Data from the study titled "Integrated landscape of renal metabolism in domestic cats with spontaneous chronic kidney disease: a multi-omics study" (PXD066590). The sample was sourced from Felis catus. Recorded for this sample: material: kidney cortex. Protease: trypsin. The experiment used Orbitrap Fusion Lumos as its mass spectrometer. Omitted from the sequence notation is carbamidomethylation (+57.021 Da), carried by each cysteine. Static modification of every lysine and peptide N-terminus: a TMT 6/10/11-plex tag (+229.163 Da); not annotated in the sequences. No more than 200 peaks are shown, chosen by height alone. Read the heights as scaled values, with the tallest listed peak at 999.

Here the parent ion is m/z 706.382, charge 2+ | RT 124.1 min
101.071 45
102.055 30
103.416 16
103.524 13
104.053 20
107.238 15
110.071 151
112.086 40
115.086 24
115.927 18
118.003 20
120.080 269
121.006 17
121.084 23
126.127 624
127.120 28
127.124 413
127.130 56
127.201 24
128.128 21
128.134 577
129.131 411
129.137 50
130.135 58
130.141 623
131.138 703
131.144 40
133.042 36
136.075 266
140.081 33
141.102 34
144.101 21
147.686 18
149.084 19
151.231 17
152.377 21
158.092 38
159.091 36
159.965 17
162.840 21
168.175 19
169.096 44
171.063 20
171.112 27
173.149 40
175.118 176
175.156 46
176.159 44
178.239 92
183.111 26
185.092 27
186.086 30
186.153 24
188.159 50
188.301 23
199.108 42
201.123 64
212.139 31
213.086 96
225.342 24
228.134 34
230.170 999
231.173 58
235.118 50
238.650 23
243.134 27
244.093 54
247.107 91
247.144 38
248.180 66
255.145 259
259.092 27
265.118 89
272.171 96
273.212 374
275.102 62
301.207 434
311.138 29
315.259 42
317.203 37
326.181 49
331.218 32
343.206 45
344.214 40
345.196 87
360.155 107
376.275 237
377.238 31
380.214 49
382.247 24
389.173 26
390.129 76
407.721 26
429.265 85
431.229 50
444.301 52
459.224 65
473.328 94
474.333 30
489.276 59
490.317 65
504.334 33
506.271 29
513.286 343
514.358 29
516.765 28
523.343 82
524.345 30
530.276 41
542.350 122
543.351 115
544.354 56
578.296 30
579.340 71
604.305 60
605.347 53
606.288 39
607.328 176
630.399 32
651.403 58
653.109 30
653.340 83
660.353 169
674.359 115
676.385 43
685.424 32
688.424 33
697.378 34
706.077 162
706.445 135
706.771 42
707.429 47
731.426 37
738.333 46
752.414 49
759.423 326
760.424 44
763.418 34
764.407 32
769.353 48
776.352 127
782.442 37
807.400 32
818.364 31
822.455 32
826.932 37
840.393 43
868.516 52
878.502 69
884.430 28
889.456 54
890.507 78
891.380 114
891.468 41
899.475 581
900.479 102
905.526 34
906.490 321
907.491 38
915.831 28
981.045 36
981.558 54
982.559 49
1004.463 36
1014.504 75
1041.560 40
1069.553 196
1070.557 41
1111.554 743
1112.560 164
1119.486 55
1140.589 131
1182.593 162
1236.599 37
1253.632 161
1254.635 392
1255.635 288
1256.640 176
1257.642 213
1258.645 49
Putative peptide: APDFVFYAPR [firm]
Cleavages seen: 9 of 9
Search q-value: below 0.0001
Measured neutral mass: 1410.749 Da
Interpreted peaks:
- y1, 175.118
- y2, 272.171
- y3, 343.206
- y4, 506.271
- y5, 653.340
- y6, 752.414
- y7, 899.475
- y8, 1014.504
- y9, 1111.554
- b1, 301.207
- b3, 513.286
- b4, 660.353
- b5, 759.423
- b6, 906.490
- b7, 1069.553
- b8, 1140.589
- y1-NH3, 158.092
- y2-NH3, 255.145
- y3-NH3, 326.181
- a1, 273.212
- a5, 731.426
- a7, 1041.560
- prec-H2O++, 697.378
- internal AP-CO, 141.102
- internal AP, 169.096
- internal PD-CO, 185.092
- internal PD, 213.086
- internal FV, 247.144
- internal FY, 311.138
- internal PDF, 360.155
- internal PDFV, 459.224
- internal PDFVF, 606.288
- internal PDFVFY, 769.353
- Imm-R-NH3, 112.086
- Imm-F, 120.080
- Imm-Y, 136.075
- cleaved tag, 230.170
- reporter ion, 126.127
- reporter ion, 127.120
- reporter ion, 127.124
- reporter ion, 127.130
- reporter ion, 128.128
- reporter ion, 128.134
- reporter ion, 129.131
- reporter ion, 129.137
- reporter ion, 130.135
- reporter ion, 130.141
- reporter ion, 131.138
- reporter ion, 131.144
- Imm-F isotope, 121.084
- cleaved tag isotope, 231.173
- b5 isotope, 760.424
- y7 isotope, 900.479
- b6 isotope, 907.491
- b7 isotope, 1070.557
- y9 isotope, 1112.560